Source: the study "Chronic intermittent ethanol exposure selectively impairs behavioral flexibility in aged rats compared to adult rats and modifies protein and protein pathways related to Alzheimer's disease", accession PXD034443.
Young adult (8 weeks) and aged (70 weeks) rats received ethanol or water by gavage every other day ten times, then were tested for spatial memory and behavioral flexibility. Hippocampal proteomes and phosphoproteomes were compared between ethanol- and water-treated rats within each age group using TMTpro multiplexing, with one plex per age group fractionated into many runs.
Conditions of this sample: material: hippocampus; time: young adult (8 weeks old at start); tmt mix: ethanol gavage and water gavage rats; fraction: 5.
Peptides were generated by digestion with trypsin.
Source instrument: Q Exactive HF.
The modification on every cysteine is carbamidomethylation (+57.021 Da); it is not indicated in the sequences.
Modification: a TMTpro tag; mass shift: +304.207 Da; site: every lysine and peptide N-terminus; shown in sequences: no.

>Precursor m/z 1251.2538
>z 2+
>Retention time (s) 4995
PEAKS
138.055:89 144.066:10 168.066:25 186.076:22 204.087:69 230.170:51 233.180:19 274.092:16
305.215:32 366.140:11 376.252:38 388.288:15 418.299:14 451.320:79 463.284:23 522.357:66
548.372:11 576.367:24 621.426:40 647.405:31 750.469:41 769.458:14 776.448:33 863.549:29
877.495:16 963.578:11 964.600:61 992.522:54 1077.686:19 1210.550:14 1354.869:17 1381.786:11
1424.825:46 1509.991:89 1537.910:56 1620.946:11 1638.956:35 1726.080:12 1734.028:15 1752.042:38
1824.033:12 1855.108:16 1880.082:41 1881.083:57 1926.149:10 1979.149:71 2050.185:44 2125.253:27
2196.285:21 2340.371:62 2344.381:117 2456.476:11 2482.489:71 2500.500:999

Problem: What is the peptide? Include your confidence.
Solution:
- ASLAETDKITLEVAK: very strong

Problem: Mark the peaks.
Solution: 451.320 y1 | 522.357 y2 | 621.426 y3 | 750.469 y4 | 863.549 y5 | 964.600 y6 | 1077.686 y7 | 1509.991 y8 | 1855.108 y11 | 1926.149 y12 | 963.578 y12^2 | 376.252 b1 | 463.284 b2 | 576.367 b3 | 647.405 b4 | 776.448 b5 | 877.495 b6 | 992.522 b7 | 1424.825 b8 | 1537.910 b9 | 769.458 b9^2 | 1638.956 b10 | 1752.042 b11 | 1881.083 b12 | 1620.946 b10-H2O | 1734.028 b11-H2O | 548.372 a3 | 305.215 intact tag

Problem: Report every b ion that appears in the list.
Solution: b1, b2, b3, b4, b5, b6, b7, b8, b9, b10, b11 and b12.